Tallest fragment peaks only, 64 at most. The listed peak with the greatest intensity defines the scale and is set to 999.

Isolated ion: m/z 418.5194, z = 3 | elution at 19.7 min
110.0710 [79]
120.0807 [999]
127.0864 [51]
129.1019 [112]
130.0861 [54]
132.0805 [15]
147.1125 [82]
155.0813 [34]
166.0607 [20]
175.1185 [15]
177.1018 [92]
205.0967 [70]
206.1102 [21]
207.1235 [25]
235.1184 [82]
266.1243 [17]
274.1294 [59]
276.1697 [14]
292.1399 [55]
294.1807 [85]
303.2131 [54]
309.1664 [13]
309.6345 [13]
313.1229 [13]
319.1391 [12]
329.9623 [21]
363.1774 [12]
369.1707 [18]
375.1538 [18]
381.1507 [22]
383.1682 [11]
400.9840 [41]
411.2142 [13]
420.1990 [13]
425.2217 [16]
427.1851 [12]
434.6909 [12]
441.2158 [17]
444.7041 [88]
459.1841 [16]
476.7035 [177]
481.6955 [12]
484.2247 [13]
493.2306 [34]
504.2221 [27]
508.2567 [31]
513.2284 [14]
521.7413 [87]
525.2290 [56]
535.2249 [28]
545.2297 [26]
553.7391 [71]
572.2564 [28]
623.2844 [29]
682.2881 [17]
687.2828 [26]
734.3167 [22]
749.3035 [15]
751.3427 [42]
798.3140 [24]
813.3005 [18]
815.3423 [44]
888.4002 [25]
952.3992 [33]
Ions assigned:
147.1125: y1 +K
294.1807: y2 +F
425.2217: y3 +M
572.2564: y4 +M[Oxidation]
687.2828: y5 +D
815.3423: y6 +Q
952.3992: y7 +H
476.7035: y7^2
525.2290: y8^2 +P
553.7391: y9^2 +G
205.0967: b2 +FG
682.2881: b6
129.1019: y1-H2O
130.0861: y1-NH3
276.1697: y2-H2O
508.2567: y4-CH4SO
623.2844: y5-CH4SO
751.3427: y6-CH4SO
798.3140: y6-NH3
888.4002: y7-CH4SO
444.7041: y7-CH4SO^2
493.2306: y8-CH4SO^2
521.7413: y9-CH4SO^2
545.2297: y9-NH3^2
177.1018: a2
127.0864: GP-CO internal
155.0813: GP internal
207.1235: PH-CO internal
235.1184: PH internal
266.1243: HQ internal
292.1399: GPH internal
363.1774: PHQ internal
381.1507: HQD internal
420.1990: GPHQ internal
110.0710: Imm-H
120.0807: Imm-F
Rank 1: FGPHQDM[Oxidation]MFK (0.50) or FGPHQDMM[Oxidation]FK (0.50)
These differ only in where the modification sits.

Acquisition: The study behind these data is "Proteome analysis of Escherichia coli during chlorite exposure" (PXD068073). Sample source (organism): Escherichia coli. Cleaved with trypsin. The mass spectrometer was Orbitrap Astral.